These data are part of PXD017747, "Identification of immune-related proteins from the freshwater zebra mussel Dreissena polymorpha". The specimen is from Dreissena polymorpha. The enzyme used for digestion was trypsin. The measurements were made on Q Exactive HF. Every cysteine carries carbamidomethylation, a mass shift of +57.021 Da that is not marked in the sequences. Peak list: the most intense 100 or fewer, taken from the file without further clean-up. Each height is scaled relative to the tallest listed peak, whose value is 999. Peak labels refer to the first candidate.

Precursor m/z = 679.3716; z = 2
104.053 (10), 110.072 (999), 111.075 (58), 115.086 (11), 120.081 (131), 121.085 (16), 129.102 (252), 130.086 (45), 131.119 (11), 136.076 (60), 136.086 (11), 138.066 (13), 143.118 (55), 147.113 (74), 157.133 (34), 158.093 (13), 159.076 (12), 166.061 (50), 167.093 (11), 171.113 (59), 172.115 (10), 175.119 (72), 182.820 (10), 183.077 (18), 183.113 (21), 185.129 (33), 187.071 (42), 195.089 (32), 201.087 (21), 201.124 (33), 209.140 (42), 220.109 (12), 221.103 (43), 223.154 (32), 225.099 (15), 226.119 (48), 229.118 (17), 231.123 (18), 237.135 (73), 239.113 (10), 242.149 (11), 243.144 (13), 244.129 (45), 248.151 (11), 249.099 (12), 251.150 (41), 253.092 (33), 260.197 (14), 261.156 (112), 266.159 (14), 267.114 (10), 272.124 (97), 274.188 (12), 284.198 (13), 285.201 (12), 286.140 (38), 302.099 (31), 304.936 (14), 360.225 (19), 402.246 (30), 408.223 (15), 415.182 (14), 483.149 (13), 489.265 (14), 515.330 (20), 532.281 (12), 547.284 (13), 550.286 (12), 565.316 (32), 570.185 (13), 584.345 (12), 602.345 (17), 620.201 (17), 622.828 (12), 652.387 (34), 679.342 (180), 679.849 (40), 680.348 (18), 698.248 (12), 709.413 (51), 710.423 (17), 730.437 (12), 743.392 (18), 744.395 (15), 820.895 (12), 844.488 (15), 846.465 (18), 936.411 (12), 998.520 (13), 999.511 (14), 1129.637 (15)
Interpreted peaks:
ion	m/z
y1 +K	147.113
y2 +N	261.156
y3 +V	360.225
y4 +E	489.265
y5 +L	602.345
y6 +K	730.437
y7 +N	844.488
y10²⁺ +GEV	565.316
y11²⁺ +D	622.828
b2 +LD	229.118
b3 +G	286.140
b4 +E	415.182
b9	998.520
y1-H2O	129.102
y1-NH3	130.086
y2-H2O	243.144
y2-NH3	244.129
y5-H2O	584.345
a2	201.124
Match: LDGEVNKLEVNK (99%)
Modified residues: none
Monoisotopic mass: 1356.7249 Da
Precursor mass error: +2.8 ppm
Intensity explained: 21%
Bonds covered: 11 of 11
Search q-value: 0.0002
Neutral mass: 1356.729 Da
Residues whose order the peaks leave open: none